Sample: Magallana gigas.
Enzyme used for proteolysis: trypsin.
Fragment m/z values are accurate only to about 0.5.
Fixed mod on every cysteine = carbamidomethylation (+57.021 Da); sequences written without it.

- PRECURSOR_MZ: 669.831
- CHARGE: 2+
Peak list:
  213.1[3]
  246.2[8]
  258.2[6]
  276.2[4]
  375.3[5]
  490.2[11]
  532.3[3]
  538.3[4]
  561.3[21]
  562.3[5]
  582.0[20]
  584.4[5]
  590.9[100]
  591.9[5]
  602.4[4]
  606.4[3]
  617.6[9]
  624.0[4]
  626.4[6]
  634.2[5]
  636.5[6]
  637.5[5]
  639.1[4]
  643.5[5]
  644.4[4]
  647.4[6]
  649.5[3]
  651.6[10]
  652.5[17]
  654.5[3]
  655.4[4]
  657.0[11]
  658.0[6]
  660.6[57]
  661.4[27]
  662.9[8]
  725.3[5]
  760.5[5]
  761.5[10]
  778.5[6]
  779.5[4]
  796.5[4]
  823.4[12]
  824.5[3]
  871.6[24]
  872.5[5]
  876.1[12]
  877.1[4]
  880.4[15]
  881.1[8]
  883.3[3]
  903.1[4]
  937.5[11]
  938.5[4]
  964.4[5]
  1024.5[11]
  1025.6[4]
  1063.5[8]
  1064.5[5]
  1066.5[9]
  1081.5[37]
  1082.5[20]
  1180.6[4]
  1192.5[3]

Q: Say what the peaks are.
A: {"276.2": "y2 +EK", "375.3": "y3 +V", "490.2": "y4 +D", "561.3": "y5 +A", "823.4": "y7 +YV", "937.5": "y8 +N", "1024.5": "y9 +S", "1081.5": "y10 +G", "1180.6": "y11 +V", "590.9": "y11(2+)", "626.4": "y12(2+) +A", "778.5": "b8", "964.4": "b10 +AD", "1063.5": "b11 +V", "1192.5": "b12 +E", "760.5": "b8-18", "660.6": "prec-18(2+)", "562.3": "y5 M+1", "779.5": "b8 M+1", "824.5": "y7 M+1", "938.5": "y8 M+1", "1025.6": "y9 M+1", "1082.5": "y10 M+1"}

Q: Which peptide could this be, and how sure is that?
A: SAVGSNYVADVEK
Confidence in the match: 99%

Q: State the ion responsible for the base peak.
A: m/z 590.9 corresponds to y11(2+), i.e. the last 11 residues (VGSNYVADVEK), charge 2+.

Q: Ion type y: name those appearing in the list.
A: y2, y3, y4, y5, y7, y8, y9, y10, y11 and y12.

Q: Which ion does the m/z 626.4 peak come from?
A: Peak m/z 626.4 -> y12(2+): the last 12 residues (AVGSNYVADVEK), charge 2+.